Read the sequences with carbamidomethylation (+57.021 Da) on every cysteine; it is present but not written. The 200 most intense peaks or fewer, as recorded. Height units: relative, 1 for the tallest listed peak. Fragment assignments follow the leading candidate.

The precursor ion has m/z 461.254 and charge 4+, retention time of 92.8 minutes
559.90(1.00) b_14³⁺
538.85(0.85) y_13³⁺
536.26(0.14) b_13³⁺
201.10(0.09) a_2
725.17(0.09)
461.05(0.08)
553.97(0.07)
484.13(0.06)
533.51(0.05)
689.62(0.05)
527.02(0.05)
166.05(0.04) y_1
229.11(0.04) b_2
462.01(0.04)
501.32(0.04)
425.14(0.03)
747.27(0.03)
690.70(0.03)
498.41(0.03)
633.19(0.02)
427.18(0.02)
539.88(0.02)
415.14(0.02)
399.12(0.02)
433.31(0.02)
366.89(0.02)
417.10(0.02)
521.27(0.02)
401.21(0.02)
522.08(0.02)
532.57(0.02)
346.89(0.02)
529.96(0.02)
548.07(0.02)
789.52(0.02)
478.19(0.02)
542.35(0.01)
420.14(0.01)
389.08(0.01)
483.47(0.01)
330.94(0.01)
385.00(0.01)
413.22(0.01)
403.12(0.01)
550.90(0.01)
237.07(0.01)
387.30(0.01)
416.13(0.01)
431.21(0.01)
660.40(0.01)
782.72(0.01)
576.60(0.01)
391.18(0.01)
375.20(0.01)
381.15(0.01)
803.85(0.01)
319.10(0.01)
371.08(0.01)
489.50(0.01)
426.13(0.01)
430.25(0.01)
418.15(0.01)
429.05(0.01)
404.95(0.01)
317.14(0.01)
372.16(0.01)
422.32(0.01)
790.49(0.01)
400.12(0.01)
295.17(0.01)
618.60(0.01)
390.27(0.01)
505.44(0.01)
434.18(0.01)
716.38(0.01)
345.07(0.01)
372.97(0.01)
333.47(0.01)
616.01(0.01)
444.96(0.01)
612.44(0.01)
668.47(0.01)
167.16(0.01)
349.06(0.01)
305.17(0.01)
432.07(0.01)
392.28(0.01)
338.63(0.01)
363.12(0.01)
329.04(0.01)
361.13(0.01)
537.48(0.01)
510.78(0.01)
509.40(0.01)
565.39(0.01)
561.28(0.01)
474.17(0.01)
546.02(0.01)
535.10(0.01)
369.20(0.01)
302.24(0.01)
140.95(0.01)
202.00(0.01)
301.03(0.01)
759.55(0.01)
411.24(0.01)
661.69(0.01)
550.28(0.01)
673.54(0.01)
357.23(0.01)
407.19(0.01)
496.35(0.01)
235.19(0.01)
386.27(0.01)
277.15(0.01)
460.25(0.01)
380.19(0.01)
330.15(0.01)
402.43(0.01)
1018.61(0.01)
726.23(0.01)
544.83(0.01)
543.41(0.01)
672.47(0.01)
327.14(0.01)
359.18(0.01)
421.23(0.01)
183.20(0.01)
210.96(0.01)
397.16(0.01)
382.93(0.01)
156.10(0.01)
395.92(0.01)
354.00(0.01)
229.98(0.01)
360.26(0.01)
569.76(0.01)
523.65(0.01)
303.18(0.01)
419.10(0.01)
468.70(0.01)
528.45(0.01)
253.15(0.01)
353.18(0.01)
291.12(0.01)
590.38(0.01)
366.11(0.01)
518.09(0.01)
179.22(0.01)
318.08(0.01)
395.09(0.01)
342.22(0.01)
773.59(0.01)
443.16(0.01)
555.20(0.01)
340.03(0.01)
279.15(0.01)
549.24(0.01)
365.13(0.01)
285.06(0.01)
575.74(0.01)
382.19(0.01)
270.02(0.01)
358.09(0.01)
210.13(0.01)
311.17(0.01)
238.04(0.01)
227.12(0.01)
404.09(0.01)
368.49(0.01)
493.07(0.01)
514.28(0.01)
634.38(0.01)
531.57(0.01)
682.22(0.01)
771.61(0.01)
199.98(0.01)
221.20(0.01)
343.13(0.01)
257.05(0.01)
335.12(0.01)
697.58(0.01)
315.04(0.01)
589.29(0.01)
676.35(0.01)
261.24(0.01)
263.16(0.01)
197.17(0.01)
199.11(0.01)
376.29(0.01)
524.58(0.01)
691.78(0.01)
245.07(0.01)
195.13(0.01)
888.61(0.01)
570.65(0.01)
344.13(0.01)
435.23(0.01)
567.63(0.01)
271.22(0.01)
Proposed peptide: DILRNFEEKPHLIAF (99%)
Formula: C86H132N22O23
Matched intensity: 52%
Bonds covered: 3 of 14
From protein: Signal recognition particle subunit srp68 (srp68, O74436)
Location: 466-480
Measured neutral mass: 1840.987 Da
Residues whose order the peaks leave open: D1-I2, L3-I13

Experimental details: Sample from Schizosaccharomyces pombe OY26. Experimental condition: strain: oy26; material: whole cell lysate; extract: in-gel digest with AspN. The peptides come from proteins digested with Asp-N. Data were collected with CID fragmentation on LTQ Orbitrap Elite. Fragment tolerance: 0.5 m/z.